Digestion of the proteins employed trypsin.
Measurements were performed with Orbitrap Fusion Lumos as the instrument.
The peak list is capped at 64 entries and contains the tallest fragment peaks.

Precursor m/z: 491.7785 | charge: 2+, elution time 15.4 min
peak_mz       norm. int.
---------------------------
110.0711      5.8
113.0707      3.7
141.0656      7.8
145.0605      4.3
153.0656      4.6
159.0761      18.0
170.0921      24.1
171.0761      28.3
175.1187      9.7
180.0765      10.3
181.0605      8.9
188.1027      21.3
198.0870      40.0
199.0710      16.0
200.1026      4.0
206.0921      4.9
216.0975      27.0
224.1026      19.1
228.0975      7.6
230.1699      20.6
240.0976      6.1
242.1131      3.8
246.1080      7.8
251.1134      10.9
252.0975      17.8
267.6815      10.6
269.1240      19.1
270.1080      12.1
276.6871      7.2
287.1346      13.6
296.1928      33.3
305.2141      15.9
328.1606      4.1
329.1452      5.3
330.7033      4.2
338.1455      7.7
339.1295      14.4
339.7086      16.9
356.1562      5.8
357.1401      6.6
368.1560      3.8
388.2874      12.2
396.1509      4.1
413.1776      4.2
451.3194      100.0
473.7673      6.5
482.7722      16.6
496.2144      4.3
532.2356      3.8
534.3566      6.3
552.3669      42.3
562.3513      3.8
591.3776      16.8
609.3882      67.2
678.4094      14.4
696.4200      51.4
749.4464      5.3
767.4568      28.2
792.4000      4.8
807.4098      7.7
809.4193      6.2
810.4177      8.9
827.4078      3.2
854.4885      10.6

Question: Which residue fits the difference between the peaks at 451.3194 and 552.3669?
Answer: Taking the difference yields 101.0475, in agreement with threonine (T), residue mass 101.0477.

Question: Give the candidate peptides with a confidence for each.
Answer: QSASGTK(+304.21) [0.99]

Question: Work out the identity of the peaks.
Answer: y1 at 451.3194; y3 at 609.3882; y4 at 696.4200; y2 at 552.3669; b2-H2O at 198.0870; y5 at 767.4568; b2 at 216.0975; a2 at 188.1027; b3-H2O at 269.1240; SA internal at 159.0761; y4-H2O(2+) at 339.7086; y3-H2O at 591.3776; precursor-H2O(2+) at 482.7722; b2-NH3 at 199.0710; cleaved tag at 305.2141; y4-H2O at 678.4094; b3 at 287.1346; b3-NH3 at 270.1080; y6 at 854.4885; SA-H2O internal at 141.0656; SAS internal at 246.1080; SAS-H2O internal at 228.0975; b4-NH3 at 357.1401; y2-H2O at 534.3566; b4-H2O at 356.1562; y5-H2O at 749.4464; SG internal at 145.0605; b5-H2O at 413.1776; b6 at 532.2356

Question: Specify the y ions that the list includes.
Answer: y1, y2, y3, y4, y5 and y6.